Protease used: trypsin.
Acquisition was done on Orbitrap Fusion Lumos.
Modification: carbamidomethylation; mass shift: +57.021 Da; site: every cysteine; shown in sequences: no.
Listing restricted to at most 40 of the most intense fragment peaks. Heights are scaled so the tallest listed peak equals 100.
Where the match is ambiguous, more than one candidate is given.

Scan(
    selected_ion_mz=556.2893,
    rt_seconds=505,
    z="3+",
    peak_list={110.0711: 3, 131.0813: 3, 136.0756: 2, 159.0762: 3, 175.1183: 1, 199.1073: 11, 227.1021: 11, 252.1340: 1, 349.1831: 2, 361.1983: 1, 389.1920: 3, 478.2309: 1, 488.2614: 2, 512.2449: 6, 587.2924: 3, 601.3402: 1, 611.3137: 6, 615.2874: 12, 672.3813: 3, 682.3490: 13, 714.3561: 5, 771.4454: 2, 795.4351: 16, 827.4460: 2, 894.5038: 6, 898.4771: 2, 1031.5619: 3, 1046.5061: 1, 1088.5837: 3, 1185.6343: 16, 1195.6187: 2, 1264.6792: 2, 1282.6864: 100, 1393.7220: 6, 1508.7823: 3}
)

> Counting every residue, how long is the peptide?
Its length is 16 residues.

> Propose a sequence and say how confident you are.
ASPEPPGHVLAVYSSR
Assignment confidence: high
Also possible: none in contention

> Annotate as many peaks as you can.
110.0711 = imm H, 131.0813 = a(2), 136.0756 = imm Y, 159.0762 = b(2), 175.1183 = y(1), 199.1073 = internal-PE-CO, 227.1021 = internal-PE, 252.1340 = internal-PPG, 349.1831 = y(3), 389.1920 = internal-PPGH, 478.2309 = internal-PEPPG, 488.2614 = internal-PPGHV, 512.2449 = y(4), 601.3402 = internal-PPGHVL, 611.3137 = y(5), 615.2874 = internal-PEPPGH, 682.3490 = y(6), 795.4351 = y(7), 894.5038 = y(8), 1031.5619 = y(9), 1088.5837 = y(10), 1185.6343 = y(11), 1264.6792 = y(12)-H2O, 1282.6864 = y(12), 1393.7220 = y(13)-H2O, 1508.7823 = y(14)

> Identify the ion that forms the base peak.
The m/z 1282.6864 peak is y(12), meaning the last 12 residues (PPGHVLAVYSSR), charge 1+.

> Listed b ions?
b2.